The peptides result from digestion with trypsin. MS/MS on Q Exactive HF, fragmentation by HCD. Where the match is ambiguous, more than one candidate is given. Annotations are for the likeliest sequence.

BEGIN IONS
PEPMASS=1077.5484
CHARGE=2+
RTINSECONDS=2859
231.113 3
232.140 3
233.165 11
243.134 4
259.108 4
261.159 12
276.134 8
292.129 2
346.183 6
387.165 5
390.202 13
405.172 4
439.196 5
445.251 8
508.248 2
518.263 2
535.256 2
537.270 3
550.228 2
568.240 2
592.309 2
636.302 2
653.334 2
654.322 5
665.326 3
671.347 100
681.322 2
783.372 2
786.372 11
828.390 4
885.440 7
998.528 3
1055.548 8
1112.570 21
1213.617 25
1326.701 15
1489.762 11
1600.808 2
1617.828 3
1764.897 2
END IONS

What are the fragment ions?
mz,ion
232.140,y2
233.165,a2
243.134,int LE
261.159,b2
276.134,int FQ
292.129,int QY
346.183,y3
390.202,b3
439.196,int FQY
445.251,y4
518.263,int LEFQ
537.270,b4
568.240,int EFQY
653.334,y6-H2O
654.322,y6-NH3
665.326,b5
671.347,y6
786.372,y7
828.390,b6
885.440,y8
998.528,y9
1055.548,y10
1112.570,y11
1213.617,y12
1326.701,y13
1489.762,y14
1600.808,y15-NH3
1617.828,y15
1764.897,y16

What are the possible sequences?
#1 FLEFQYLTGGLVDPEVNGR (prob. 99%)

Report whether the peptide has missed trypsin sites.
No missed cleavages.